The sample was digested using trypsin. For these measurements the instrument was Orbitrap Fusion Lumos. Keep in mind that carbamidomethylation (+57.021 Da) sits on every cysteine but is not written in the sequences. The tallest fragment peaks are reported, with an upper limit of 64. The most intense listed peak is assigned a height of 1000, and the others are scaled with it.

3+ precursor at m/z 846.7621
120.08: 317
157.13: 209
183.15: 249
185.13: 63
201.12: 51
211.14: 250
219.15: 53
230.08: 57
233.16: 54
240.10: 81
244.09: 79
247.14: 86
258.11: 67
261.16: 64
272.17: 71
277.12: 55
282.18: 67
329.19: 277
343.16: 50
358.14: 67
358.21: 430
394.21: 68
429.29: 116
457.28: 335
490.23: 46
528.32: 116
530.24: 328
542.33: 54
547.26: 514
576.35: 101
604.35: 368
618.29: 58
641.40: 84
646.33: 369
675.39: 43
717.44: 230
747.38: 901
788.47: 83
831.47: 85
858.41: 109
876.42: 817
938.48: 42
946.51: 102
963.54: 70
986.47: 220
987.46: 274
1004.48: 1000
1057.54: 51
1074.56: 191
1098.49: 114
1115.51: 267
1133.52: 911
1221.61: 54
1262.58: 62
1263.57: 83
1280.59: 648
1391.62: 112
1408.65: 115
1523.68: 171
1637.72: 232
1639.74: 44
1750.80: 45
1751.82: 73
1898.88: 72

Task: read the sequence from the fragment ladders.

Precursor m/z 846.7621, charge 3+, neutral mass 2537.264 Da.

Take water plus a proton (19.018) as the start and read the y series from the C-terminus:
y2 272.17: +253.15 = tentatively P + R, order unknown
y3 329.19: +57.02 = G
y ion 547.26: +218.07 = tentatively A + M(+15.99), or M + S, order unknown
y ion 646.33: +99.07 = V
y ion 747.38: +101.05 = T
y ion 876.42: +129.04 = E
y ion 1004.48: +128.06 = Q
y ion 1133.52: +129.04 = E
y ion 1280.59: +147.07 = F
y ion 1408.65: +128.06 = Q
y ion 1523.68: +115.03 = D
y ion 1637.72: +114.04 = N
y ion 1750.80: +113.08 = L/I
Delta (MH+ - last y): 787.47 = unidentified residues

Start at 1.007 (a proton) and follow the b series from the N-terminus:
b2 185.13: +184.12 = tentatively A + L/I, order unknown
b3 282.18: +97.05 = P
b5 542.33: +260.15 = tentatively F + L/I, order unknown
b6 641.40: +99.07 = V
b7 788.47: +147.07 = F

So far the sequence reads [184.12 Da]P[260.15 Da]VFLNDQFEQETV[218.07 Da]G[253.15 Da], with masses in place of the unread parts. Each L may be isoleucine.

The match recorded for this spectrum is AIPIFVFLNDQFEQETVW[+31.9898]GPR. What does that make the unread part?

Gap 184.12 -> AI (184.121)
Gap 260.15 -> IF (260.152)
Gap 218.07 -> W[+31.9898] (218.069)
Gap 253.15 -> PR (253.154)
Its calculated mass is 2537.259 Da, and the precursor gives 2537.264.

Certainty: strong, 90%
Fragment matches: 120.08 immonium F | 157.13 a2 | 183.15 int. IP-CO | 185.13 b2 | 201.12 int. TV | 211.14 int. IP | 219.15 int. FV-CO | 230.08 int. ND | 233.16 int. IF-CO | 240.10 int. EQ-H2O | 244.09 int. DQ | 247.14 int. FV | 258.11 int. EQ | 261.16 int. IF | 272.17 y2 | 277.12 int. FE | 282.18 b3 | 329.19 y3 | 343.16 int. LND | 358.14 int. NDQ | 358.21 int. PIF | 394.21 int. FVF | 457.28 int. PIFV | 490.23 int. FLND | 530.24 y4-NH3 | 542.33 b5 | 547.26 y4 | 604.35 int. PIFVF | 641.40 b6 | 646.33 y5 | 717.44 int. PIFVFL | 747.38 y6 | 788.47 b7 | 858.41 y7-H2O | 876.42 y7 | 986.47 y8-H2O | 987.46 y8-NH3 | 1004.48 y8 | 1115.51 y9-H2O | 1133.52 y9 | 1262.58 y10-H2O | 1263.57 y10-NH3 | 1280.59 y10 | 1391.62 y11-NH3 | 1408.65 y11 | 1523.68 y12 | 1637.72 y13 | 1750.80 y14